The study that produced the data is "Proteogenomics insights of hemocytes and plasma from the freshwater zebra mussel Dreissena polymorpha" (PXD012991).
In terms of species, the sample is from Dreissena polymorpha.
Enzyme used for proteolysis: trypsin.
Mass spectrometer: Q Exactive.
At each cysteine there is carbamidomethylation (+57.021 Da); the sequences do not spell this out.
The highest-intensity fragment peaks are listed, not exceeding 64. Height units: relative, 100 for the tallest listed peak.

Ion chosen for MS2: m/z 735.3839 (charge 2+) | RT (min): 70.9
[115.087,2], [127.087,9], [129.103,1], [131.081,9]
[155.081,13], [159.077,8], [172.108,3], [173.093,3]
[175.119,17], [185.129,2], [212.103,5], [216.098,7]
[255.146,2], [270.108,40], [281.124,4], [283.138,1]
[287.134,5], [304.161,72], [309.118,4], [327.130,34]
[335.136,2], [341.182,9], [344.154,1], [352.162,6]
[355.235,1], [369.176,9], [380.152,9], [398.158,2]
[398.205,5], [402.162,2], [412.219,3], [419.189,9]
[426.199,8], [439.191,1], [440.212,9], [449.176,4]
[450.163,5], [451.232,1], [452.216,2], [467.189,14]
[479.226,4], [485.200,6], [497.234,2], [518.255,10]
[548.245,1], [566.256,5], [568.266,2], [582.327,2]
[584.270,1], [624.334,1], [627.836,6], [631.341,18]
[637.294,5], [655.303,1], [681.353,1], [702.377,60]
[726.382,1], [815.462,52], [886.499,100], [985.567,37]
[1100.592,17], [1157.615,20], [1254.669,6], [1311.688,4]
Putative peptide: SAGPGDVAIALVDER
Posterior probability: 99%
Other contenders: n/a
Formula: C62H104N18O23 | Monoisotopic mass: 1468.7522 Da | Share of listed intensity explained: 88% | Backbone bonds with an ion: 13 of 14 | Protein match: Uncharacterized protein (DPMN_118122, A0A9D4JN80) | Position in protein: 572-586
Interpreted peaks: 175.119: y1, 304.161: y2, 419.189: y3, 518.255: y4, 631.341: y5, 702.377: y6, 815.462: y7, 886.499: y8, 985.567: y9, 1100.592: y10, 1157.615: y11, 1254.669: y12, 627.836: y12++, 1311.688: y13, 159.077: b2, 216.098: b3, 485.200: b6, 584.270: b7, 655.303: b8, 287.134: y2-NH3, 402.162: y3-NH3, 352.162: b5-H2O, 467.189: b6-H2O, 566.256: b7-H2O, 637.294: b8-H2O, 131.081: a2, 726.382: precursor-H2O++, 127.087: internal GP-CO, 155.081: internal GP, 185.129: internal AI, 212.103: internal GPG, 270.108: internal PGD, 283.138: internal AGPG, 327.130: internal GPGD, 355.235: internal VAIA, 369.176: internal PGDV, 440.212: internal PGDVA